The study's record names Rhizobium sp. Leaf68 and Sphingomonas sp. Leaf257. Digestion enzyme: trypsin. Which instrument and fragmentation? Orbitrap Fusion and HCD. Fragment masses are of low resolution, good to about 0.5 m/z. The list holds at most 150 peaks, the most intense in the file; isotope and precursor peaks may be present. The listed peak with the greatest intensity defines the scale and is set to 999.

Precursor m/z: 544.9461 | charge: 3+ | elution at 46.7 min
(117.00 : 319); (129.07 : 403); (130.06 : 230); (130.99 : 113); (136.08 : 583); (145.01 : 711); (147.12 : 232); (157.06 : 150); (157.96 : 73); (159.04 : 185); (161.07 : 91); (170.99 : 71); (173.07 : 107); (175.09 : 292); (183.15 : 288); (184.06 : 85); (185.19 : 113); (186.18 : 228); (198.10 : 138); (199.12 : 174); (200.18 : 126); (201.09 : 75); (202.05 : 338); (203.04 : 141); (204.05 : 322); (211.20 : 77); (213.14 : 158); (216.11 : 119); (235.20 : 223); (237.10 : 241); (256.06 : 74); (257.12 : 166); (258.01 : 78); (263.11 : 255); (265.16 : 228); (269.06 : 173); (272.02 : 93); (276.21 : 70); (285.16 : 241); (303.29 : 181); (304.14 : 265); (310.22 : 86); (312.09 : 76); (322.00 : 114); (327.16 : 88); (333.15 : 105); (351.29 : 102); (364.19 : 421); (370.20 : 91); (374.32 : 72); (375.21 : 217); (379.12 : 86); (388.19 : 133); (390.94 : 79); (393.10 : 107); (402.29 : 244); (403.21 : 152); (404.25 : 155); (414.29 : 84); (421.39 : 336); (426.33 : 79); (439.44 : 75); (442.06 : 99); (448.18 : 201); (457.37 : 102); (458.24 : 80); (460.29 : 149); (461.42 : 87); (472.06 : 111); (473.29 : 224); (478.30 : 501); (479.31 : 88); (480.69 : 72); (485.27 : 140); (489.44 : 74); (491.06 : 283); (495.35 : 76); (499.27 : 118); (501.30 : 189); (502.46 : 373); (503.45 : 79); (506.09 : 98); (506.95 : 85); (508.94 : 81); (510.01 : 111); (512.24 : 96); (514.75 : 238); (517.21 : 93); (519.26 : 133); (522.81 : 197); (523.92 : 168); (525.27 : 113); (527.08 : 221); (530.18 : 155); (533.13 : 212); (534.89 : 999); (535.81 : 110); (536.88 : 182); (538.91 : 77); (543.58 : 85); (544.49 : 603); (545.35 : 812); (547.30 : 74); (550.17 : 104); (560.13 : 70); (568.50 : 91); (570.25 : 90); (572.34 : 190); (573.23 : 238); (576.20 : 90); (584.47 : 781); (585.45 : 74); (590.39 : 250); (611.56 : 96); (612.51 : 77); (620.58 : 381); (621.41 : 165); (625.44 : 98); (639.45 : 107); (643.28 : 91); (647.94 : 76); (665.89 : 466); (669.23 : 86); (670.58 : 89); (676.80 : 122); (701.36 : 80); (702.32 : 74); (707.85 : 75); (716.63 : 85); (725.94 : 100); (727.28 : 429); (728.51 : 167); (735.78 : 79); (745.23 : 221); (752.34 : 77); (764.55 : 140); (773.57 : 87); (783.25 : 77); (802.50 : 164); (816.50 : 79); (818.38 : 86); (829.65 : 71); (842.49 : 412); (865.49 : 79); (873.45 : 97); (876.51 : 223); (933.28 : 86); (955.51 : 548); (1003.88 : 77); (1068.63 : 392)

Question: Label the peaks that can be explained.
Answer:
147.12  y1 +K
204.05  y2 +G
404.25  y4 +TV
519.26  y5 +D
590.39  y6 +A
727.28  y7 +H
364.19  y7^2
842.49  y8 +D
955.51  y9 +I
478.30  y9^2
1068.63  y10 +I
534.89  y10^2
584.47  y11^2 +V
716.63  y13^2 +TY
773.57  y15^2 +GG
145.01  b2 +SG
202.05  b3 +G
129.07  y1-18
448.18  b5-18
547.30  b6-18
117.00  a2
285.16  y3-18 or b4-18
303.29  y3 or b4
665.89  y12^2 or b13^2
136.08  imm. Y

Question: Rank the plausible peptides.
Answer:
  SGGTYVIIDHADTVGK (0.99)

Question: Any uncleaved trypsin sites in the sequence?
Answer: There are none.

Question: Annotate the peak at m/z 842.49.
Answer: Peak m/z 842.49 -> y8: the last 8 residues (DHADTVGK), charge 1+.

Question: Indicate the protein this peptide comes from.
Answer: Methyltransferase (N4G62_04075, A0ABU5LMN7, Sphingomonas sanguinis), residues 170 to 185.